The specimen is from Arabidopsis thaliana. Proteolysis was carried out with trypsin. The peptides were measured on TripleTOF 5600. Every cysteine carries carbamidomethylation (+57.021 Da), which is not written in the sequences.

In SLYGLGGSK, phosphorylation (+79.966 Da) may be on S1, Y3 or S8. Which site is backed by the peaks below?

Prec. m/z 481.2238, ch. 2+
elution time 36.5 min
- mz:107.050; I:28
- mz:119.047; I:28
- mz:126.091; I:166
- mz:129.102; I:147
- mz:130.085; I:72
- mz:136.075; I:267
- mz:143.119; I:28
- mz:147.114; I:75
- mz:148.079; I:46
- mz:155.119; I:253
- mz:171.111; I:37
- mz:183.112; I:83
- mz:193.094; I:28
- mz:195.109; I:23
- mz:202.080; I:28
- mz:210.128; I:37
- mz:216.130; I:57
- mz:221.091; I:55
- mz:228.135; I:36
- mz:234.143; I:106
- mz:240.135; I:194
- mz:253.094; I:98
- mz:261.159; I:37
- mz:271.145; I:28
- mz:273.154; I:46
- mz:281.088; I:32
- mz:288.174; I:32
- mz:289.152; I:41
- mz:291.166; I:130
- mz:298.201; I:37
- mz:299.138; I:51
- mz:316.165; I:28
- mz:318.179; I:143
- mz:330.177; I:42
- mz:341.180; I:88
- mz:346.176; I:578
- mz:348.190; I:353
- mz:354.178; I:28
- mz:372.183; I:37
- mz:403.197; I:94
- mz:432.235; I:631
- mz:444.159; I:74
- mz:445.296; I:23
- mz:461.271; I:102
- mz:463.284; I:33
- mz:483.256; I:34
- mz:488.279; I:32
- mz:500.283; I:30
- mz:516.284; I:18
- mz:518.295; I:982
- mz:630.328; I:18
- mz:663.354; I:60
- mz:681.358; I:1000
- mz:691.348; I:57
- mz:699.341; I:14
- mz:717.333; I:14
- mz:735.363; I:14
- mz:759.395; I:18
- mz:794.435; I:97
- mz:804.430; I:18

The site that agrees with y7^2 at 341.180, y7 at 681.358 and y8 at 794.435 is S1 and not Y3. With the modification on S1 there is a fit to y4 at 348.190, y6 at 518.295 and y7 at 681.358; with it on S8 there is not. S[Phospho]LYGLGGSK, with S1 as the site.

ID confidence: 99%
Fragment assignments:
- 681.358: y7
- 518.295: y6
- 432.235: p-H3PO4^2
- 346.176: b3-H3PO4
- 348.190: y4
- 136.075: Y immonium
- 129.102: y1-H2O
- 291.166: y3
- 234.143: y2
- 461.271: y5
- 253.094: a2
- 794.435: y8
- 403.197: b4-H3PO4
- 341.180: y7^2
- 183.112: b2-H3PO4
- 147.114: y1
- 444.159: b3
- 130.085: y1-NH3
- 663.354: y7-H2O
- 221.091: YG internal
- 273.154: y3-H2O
- 330.177: y4-H2O
- 171.111: GL internal
- 228.135: GLG internal
- 281.088: b2
- 500.283: y6-H2O
- 143.119: GL-CO internal
- 202.080: GGS internal
- 516.284: b5-H3PO4
- 630.328: b7-H3PO4